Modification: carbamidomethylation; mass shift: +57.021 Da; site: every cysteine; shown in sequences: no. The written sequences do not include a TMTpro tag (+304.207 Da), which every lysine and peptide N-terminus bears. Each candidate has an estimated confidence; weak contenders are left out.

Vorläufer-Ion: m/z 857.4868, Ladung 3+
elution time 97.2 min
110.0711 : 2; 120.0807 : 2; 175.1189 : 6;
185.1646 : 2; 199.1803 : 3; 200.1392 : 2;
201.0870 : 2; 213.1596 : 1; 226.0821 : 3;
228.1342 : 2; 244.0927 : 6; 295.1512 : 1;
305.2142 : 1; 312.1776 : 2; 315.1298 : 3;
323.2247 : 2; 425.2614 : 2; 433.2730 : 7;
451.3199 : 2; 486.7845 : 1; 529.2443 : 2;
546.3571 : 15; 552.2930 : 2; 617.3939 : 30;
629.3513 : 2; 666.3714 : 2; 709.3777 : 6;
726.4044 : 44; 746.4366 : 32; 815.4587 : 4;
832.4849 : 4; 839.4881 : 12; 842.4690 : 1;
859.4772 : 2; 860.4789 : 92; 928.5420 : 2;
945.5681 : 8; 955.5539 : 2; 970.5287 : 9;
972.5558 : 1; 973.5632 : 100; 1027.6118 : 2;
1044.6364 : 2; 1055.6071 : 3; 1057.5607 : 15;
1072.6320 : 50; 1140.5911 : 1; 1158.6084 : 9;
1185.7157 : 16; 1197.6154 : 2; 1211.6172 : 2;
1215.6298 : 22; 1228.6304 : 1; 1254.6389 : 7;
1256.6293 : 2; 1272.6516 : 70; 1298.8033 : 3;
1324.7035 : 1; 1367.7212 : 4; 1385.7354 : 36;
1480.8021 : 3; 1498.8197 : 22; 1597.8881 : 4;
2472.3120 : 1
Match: QLAENLVIIGGTSMLPGFLHR, 0.99
Mods: only the fixed ones | Precursor error: +0.4 ppm | Matched intensity: 96% | Bonds covered: 19 of 20 | Source protein: Actin related protein 10 (Actr10, A0A8I6A8R4) | Taxon: Rattus norvegicus | Neutral mass: 2569.439 Da
Fragment assignments:
110.0711 imm H
120.0807 imm F
175.1189 y1
185.1646 internal LV-CO
200.1392 internal NL-CO
201.0870 internal AE
213.1596 internal LV
226.0821 internal EN-H2O
228.1342 internal NL
244.0927 internal EN
295.1512 y2-NH3
305.2142 whole tag
312.1776 y2
315.1298 internal AEN
425.2614 y3
433.2730 b1
546.3571 b2
552.2930 internal PGFLH
617.3939 b3
629.3513 y5
709.3777 y6-NH3
726.4044 y6
746.4366 b4
832.4849 a5
839.4881 y7
842.4690 b5-H2O
860.4789 b5
945.5681 a6
955.5539 b6-H2O
970.5287 y8
973.5632 b6
1044.6364 a7
1055.6071 b7-NH3
1057.5607 y9
1072.6320 b7
1140.5911 y10-H2O
1158.6084 y10
1185.7157 b8
1197.6154 y11-H2O
1215.6298 y11
1254.6389 y12-H2O
1272.6516 y12
1298.8033 b9
1367.7212 y13-H2O
1385.7354 y13
1480.8021 y14-H2O
1498.8197 y14
1597.8881 y15

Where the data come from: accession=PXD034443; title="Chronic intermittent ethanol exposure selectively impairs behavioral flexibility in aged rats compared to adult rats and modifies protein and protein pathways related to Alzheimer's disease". Sampled organism(s): Rattus norvegicus. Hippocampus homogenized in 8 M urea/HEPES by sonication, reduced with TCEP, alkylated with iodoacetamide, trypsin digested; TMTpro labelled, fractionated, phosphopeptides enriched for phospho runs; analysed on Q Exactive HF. Conditions of this sample: material: hippocampus; time: young adult (8 weeks old at start); tmt mix: ethanol gavage and water gavage rats; fraction: 21. Peptides were produced with trypsin as the protease. The instrument used was Q Exactive HF.